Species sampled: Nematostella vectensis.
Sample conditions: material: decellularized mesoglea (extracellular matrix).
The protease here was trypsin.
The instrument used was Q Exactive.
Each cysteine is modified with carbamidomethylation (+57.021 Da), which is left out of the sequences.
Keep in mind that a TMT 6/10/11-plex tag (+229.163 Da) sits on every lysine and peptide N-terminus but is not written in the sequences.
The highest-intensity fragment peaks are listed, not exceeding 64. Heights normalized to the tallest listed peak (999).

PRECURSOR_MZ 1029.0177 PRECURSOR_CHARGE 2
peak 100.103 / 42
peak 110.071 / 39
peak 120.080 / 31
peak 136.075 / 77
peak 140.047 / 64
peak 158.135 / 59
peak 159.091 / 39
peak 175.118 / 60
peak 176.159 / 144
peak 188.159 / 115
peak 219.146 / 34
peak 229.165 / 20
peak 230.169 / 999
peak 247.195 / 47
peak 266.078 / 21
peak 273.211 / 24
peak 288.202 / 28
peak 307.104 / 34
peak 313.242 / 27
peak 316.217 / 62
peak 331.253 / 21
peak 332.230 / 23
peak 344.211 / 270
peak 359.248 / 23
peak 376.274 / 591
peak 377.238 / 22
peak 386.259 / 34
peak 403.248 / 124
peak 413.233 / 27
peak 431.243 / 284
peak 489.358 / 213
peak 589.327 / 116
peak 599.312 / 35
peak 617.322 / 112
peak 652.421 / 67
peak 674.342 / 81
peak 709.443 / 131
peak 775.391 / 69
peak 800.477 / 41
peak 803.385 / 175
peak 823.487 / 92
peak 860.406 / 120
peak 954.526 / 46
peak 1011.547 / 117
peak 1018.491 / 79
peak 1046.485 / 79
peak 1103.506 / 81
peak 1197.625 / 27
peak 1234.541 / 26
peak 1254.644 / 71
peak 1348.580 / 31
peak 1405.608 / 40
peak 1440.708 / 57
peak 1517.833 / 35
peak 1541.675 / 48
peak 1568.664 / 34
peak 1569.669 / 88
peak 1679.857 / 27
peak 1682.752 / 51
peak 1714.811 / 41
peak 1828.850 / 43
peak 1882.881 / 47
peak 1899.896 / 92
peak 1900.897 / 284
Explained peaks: 376.274 -> y1 +K, 489.358 -> y2 +I, 652.421 -> y3 +Y, 709.443 -> y4 +G, 823.487 -> y5 +N, 954.526 -> y6 +M, 1011.547 -> y7 +G, 1197.625 -> y8 +W, 599.312 -> y8^2+, 1254.644 -> y9 +G, 1440.708 -> y11 +GE, 344.211 -> b1 +N, 431.243 -> b2 +S, 617.322 -> b3 +W, 674.342 -> b4 +G, 803.385 -> b5 +E, 860.406 -> b6 +G, 1046.485 -> b7 +W, 1103.506 -> b8 +G, 1234.541 -> b9 +M, 1348.580 -> b10 +N, 1405.608 -> b11 +G, 1568.664 -> b12 +Y, 359.248 -> y1-17, 413.233 -> b2-18, 316.217 -> a1, 403.248 -> a2, 589.327 -> a3, 775.391 -> a5, 1018.491 -> a7, 136.075 -> imm. Y, 159.091 -> imm. W, 230.169 -> intact tag
Possible sequences:
1) NSWGEGWGMNGYIK (0.99)
Modifications: only the fixed ones; Molecular formula: C88[13C]8H139N21[15N]2O25S; Theoretical neutral mass: 2056.0242 Da; Precursor mass error: -1.6 ppm; Bonds covered: 13 of 13; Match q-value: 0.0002; Species: Nematostella vectensis; Neutral mass: 2056.021 Da; Order not shown by the fragments: none